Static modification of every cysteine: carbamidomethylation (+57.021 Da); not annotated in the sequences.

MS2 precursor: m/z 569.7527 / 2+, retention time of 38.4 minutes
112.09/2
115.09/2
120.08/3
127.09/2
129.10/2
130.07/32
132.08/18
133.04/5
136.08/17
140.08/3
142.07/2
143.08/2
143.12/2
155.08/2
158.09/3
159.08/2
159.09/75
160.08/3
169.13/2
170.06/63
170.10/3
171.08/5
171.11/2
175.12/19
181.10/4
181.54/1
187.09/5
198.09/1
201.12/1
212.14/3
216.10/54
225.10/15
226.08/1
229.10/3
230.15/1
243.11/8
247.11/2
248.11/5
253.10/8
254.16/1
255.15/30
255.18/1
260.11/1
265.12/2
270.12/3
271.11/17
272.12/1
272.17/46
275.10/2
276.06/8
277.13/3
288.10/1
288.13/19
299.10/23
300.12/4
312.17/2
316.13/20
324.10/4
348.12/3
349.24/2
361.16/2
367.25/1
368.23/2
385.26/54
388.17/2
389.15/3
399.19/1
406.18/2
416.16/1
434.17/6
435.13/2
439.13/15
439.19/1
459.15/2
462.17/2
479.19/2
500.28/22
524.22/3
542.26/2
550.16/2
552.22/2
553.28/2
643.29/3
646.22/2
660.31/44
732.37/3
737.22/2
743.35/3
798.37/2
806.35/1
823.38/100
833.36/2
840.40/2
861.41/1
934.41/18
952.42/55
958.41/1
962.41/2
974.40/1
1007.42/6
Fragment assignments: imm. R-NH3 112.09; imm. C(cam) 133.04; imm. Y 136.08; y1-NH3 158.09; imm. W 159.09; y1 175.12; y2-H2O 254.16; y2-NH3 255.15; y2 272.17; CD internal 276.06; a2 288.13; b2 316.13; YC internal 324.10; y3-H2O 367.25; y3-NH3 368.23; y3 385.26; CDI internal 389.15; YCD internal 439.13; b3 479.19; y4 500.28; y5-NH3 643.29; y5 660.31; y6-NH3 806.35; y6 823.38; y7-H2O 934.41; y7 952.42
Best match: WEYCDIPR
Probability: 99%
Runners-up: none in contention
Formula: C51H71N13O15S
Calculated monoisotopic mass: 1137.4913 Da
Error: -0.4 ppm
Share of listed intensity explained: 60%
Backbone bonds with an ion: 7 of 7
From protein: Plasminogen (Plg, P20918)
Protein's organism: Mus musculus
Precursor neutral mass: 1137.491 Da
Order not fixed by the main ion series: none

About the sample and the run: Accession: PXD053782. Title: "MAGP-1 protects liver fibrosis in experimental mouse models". The sample analysed here came from Mus musculus. Recorded for this sample: material: liver extracellular matrix scaffold; genotype: wild type (Mfap2+/+ littermate); treatment: carbon tetrachloride (CCl4) injection; time: 8 weeks of CCl4; extract: decellularized insoluble matrix, in-solution digest. The digest was prepared with trypsin. Peptides were fragmented with HCD and the spectra were recorded on LTQ Orbitrap Elite.